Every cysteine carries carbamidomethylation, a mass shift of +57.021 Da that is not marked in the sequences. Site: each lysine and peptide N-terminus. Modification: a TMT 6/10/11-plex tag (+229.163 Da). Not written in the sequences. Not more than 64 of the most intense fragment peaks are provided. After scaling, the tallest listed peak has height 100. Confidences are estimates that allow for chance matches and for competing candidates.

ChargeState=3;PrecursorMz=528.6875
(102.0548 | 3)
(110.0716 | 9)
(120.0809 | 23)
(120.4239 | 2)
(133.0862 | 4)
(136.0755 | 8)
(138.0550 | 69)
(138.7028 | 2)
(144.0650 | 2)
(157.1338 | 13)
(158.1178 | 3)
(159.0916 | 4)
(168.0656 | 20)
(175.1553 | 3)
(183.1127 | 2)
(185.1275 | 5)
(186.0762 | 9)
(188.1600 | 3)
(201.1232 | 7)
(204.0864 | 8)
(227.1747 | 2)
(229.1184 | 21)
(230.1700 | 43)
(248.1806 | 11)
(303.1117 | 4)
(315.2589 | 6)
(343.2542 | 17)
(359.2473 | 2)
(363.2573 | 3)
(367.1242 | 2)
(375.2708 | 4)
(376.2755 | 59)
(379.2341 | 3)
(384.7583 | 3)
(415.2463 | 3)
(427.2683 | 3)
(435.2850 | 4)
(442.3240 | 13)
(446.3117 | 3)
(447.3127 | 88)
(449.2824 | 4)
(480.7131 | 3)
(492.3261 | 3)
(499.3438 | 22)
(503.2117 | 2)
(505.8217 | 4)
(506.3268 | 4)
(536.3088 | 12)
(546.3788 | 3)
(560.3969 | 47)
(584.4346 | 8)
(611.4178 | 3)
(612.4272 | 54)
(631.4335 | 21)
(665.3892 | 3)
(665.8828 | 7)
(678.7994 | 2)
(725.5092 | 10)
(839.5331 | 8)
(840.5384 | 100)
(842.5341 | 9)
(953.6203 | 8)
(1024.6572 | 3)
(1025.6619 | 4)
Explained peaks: 376.2755 is y1, 447.3127 is y2, 560.3969 is y3, 631.4335 is y4, 343.2542 is b1, 442.3240 is b2, 499.3438 is b3, 612.4272 is b4, 725.5092 is b5, 840.5384 is b6, 953.6203 is b7, 1024.6572 is b8, 359.2473 is y1-NH3, 315.2589 is a1, 584.4346 is a4, 157.1338 is int LA-CO, 185.1275 is int LA, 201.1232 is int LD-CO, 227.1747 is int LL, 229.1184 is int LD, 230.1700 is tag ion, 1025.6619 is b8 iso1
Best candidate: LVGLLDLALAK [0.99]
Mods: only the fixed ones
Elemental formula: C69[13C]8H136N14[15N]2O18
Calculated mass: 1583.0428 Da
Error: -1.3 ppm
Explained intensity: 66%
Cleavages seen: 10 of 10
Precursor neutral mass: 1583.041 Da
Order taken from the database: none

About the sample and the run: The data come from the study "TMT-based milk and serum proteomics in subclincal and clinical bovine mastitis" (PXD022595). Sample source (organism): Bos taurus. Cleavage enzyme: trypsin. Acquisition instrument: Q Exactive.